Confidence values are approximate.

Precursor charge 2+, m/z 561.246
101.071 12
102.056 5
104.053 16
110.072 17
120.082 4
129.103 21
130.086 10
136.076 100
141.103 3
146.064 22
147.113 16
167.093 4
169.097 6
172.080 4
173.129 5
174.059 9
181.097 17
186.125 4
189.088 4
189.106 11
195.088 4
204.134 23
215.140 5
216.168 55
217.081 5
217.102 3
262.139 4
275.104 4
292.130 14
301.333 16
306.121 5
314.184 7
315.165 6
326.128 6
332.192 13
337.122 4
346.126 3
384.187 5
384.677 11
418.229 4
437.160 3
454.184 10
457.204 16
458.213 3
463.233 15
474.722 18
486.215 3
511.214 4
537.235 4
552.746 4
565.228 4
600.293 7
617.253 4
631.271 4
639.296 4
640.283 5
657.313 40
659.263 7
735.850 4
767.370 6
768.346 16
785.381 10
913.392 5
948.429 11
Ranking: {"[Acetyl]-MYQGHMQGK": "very high, 99%"}
Modified residues: acetylation on the N-terminus
Chemical formula: C47H72N14O14S2
Explained intensity: 66%
Bond coverage: 8 of 8
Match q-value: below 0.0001
Source protein: PEX5-related protein (Pex5l, F8SLP8)
Organism: Mus musculus
Precursor neutral mass: 1120.477 Da
Assignments:
101.071 12 imm Q
102.056 5 ?
104.053 16 imm M
110.072 17 imm H
120.082 4 ?
129.103 21 y1-H2O
130.086 10 y1-NH3
136.076 100 imm Y
141.103 3 ?
146.064 22 a1
147.113 16 y1
167.093 4 internal GH-CO
169.097 6 ?
172.080 4 ?
173.129 5 ?
174.059 9 b1
181.097 17 ?
186.125 4 y2-H2O
189.088 4 ?
189.106 11 ?
195.088 4 internal GH
204.134 23 y2
215.140 5 ?
216.168 55 ?
217.081 5 ?
217.102 3 ?
262.139 4 ?
275.104 4 ?
292.130 14 internal YQ
301.333 16 ?
306.121 5 ?
314.184 7 y3-H2O
315.165 6 y3-NH3
326.128 6 internal GHM
332.192 13 y3
337.122 4 b2
346.126 3 ?
384.187 5 ?
384.677 11 y7-NH3++
418.229 4 ?
437.160 3 ?
454.184 10 internal QGHM
457.204 16 ?
458.213 3 ?
463.233 15 y4
474.722 18 y8++
486.215 3 ?
511.214 4 ?
537.235 4 ?
552.746 4 ?
565.228 4 ?
600.293 7 y5
617.253 4 ?
631.271 4 ?
639.296 4 ?
640.283 5 y6-NH3
657.313 40 y6
659.263 7 b5
735.850 4 ?
767.370 6 ?
768.346 16 y7-NH3
785.381 10 y7
913.392 5 ?
948.429 11 y8

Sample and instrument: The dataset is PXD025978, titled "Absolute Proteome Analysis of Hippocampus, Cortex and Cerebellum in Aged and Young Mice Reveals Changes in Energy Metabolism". The sample analysed here came from Mus musculus. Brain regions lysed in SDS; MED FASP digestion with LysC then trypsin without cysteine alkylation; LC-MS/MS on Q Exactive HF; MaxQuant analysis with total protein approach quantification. Conditions of this sample: strain: C57BL/10J; extract: SDS lysate, MED FASP LysC and trypsin digest. Cleaved with trypsin. The mass spectrometer used was Q Exactive HF, with HCD as the fragmentation method.